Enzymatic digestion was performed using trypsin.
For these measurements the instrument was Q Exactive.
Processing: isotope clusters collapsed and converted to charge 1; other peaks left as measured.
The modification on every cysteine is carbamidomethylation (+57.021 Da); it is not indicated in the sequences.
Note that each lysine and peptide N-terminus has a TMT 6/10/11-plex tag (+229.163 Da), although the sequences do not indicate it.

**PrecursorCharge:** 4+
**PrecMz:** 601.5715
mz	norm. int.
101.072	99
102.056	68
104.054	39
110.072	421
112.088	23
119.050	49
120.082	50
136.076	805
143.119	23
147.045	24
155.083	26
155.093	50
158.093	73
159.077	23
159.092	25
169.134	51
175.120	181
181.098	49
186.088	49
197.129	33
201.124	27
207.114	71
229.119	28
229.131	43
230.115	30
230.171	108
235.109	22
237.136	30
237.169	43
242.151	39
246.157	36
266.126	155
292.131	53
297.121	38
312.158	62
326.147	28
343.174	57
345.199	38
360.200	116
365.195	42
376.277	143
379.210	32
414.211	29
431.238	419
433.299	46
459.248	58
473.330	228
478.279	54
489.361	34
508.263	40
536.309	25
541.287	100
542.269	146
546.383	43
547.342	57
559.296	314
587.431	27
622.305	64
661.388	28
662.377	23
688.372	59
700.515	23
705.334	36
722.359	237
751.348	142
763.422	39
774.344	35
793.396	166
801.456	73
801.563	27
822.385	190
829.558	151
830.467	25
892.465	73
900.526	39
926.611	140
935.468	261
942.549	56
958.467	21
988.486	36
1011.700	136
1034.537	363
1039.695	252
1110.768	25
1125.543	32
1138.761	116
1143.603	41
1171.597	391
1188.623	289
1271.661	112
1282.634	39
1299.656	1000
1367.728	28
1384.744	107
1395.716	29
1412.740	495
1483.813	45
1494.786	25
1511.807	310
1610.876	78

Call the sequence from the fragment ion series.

The neutral mass is 2402.257 Da for the 4+ precursor at m/z 601.5715.

Reading the y ions from the C-terminus, with water plus a proton (19.018) as the start:
y1 175.120: +156.102 = R
y2 246.157: +71.037 = A
y3 360.200: +114.043 = N
y4 431.238: +71.038 = A
y5 559.296: +128.058 = Q
y6 722.359: +163.063 = Y
y7 793.396: +71.037 = A
y8 892.465: +99.069 = V
What is left from the last y ion to MH+: 1510.80 = an open gap

We read the b series from the N-terminus, starting from a proton (1.007):
b1 345.199: +344.192 = D with the terminal +229.16
b2 508.263: +163.064 = Y
b3 622.305: +114.042 = N
b4 751.348: +129.043 = E
b5 822.385: +71.037 = A
b6 935.468: +113.083 = L/I
b7 1034.537: +99.069 = V
b8 1171.597: +137.060 = H
b9 1299.656: +128.059 = Q
b10 1412.740: +113.084 = L/I
b11 1511.807: +99.067 = V
b12 1610.876: +99.069 = V

DYNEALVHQIVVAYQANAR, calculated mass 2402.255 Da, is the peptide that was matched. Caveat: nothing in these steps tells L from I.

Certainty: secure, 99%
Fragment annotation: {"101.07": "immonium Q", "102.06": "immonium E", "110.07": "immonium H", "112.09": "immonium R-NH3", "136.08": "immonium Y", "158.09": "y1-NH3", "175.12": "y1", "186.09": "int AN", "207.11": "int AY-CO", "229.13": "y2-NH3", "230.17": "cleaved tag", "235.11": "int AY", "237.14": "int VH", "242.15": "int QI", "246.16": "y2", "266.13": "int HQ", "292.13": "int YQ", "343.17": "y3-NH3", "345.20": "b1", "360.20": "y3", "365.20": "int VHQ", "379.21": "int HQI", "414.21": "y4-NH3", "431.24": "y4", "478.28": "int LVHQ", "508.26": "b2", "542.27": "y5-NH3", "559.30": "y5", "622.31": "b3", "705.33": "y6-NH3", "722.36": "y6", "751.35": "b4", "793.40": "y7", "822.39": "b5", "892.47": "y8", "935.47": "b6", "1034.54": "b7", "1143.60": "a8", "1171.60": "b8", "1271.66": "a9", "1282.63": "b9-NH3", "1299.66": "b9", "1384.74": "a10", "1395.72": "b10-NH3", "1412.74": "b10", "1483.81": "a11", "1494.79": "b11-NH3", "1511.81": "b11", "1610.88": "b12"}